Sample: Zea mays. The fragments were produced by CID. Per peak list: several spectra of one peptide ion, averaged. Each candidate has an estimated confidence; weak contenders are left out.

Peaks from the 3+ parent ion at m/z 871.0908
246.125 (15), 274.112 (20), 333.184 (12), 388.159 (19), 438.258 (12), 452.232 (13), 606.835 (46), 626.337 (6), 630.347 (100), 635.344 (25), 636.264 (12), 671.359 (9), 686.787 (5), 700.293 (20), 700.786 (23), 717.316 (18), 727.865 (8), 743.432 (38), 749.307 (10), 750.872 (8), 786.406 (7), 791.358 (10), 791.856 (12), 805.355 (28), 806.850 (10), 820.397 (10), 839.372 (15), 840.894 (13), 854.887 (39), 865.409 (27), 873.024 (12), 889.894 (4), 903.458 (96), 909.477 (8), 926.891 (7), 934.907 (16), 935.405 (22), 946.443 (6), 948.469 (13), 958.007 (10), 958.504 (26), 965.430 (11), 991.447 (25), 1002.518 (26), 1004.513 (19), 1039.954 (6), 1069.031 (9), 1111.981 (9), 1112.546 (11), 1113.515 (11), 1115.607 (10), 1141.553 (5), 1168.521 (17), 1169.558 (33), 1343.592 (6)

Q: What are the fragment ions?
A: 246.125 a2 | 274.112 b2 | 333.184 y3 | 388.159 b3 | 452.232 y8^2 | 606.835 y11^2 | 626.337 y12-18^2 | 630.347 y6 | 635.344 y12^2 | 636.264 b10^2 | 700.293 b12^2 | 700.786 b12^2 M+1 | 717.316 b6 | 743.432 y7 | 750.872 y14^2 | 786.406 y15^2 | 805.355 b14^2 | 854.887 b15^2 | 865.409 p-17^3 | 903.458 y8 | 934.907 b16^2 | 935.405 b16^2 M+1 | 991.447 b17^2 | 1002.518 y9 | 1004.513 y18^2 | 1039.954 b18^2 | 1069.031 y19^2 | 1112.546 y20^2 | 1115.607 y10 | 1168.521 b21^2 | 1169.558 y21^2

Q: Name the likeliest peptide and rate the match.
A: C(+57.02)LNSELWHAC(+57.02)AGPLVC(+57.02)LPTVGTR
Probability: 99%

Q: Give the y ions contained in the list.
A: y3, y6, y7, y8, y9, y10, y11, y12, y14, y15, y18, y19, y20 and y21.

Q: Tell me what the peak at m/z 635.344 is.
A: m/z 635.344 represents y12^2, namely the last 12 residues (GPLVCLPTVGTR), charge 2+.

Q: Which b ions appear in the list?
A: b2, b3, b6, b10, b12, b14, b15, b16, b17, b18 and b21.

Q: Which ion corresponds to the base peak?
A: The annotation at m/z 630.347 is y6, which stands for the last 6 residues (PTVGTR), charge 1+.